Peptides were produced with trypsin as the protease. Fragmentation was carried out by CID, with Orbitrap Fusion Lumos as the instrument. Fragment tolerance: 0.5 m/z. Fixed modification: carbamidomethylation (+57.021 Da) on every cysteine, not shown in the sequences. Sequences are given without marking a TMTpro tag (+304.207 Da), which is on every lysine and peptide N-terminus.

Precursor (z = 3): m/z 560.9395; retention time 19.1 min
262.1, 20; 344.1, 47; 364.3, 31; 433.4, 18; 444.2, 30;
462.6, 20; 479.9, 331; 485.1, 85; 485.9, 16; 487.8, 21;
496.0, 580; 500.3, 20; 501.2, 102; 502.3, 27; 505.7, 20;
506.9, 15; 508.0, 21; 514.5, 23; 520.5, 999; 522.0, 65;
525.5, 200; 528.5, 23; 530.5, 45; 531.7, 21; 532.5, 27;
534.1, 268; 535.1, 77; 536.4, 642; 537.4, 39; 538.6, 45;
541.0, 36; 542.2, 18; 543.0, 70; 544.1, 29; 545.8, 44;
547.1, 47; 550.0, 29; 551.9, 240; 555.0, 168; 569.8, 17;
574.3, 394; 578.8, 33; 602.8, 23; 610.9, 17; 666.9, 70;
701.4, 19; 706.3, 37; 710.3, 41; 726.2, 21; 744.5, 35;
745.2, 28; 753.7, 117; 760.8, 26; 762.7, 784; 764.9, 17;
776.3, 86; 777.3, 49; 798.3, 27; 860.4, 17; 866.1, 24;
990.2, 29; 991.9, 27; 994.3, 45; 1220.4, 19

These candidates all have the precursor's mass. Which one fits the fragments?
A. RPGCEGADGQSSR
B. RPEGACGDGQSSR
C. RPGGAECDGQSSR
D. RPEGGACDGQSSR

Candidate B, RPEGACGDGQSSR. The counts of b and y ions that match are 10 for A, 16 for B, 10 for C and 12 for D.

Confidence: secure, 99%
Peak identities: 262.1 [y2], 530.5 [a2], 534.1 [y5], 535.1 [y5+i], 555.0 [prec-18^3], 574.3 [b8^2], 602.8 [b9^2], 666.9 [b10^2], 706.3 [y7], 710.3 [b11^2], 744.5 [b4], 753.7 [b12^2], 994.3 [y10], 1220.4 [y12]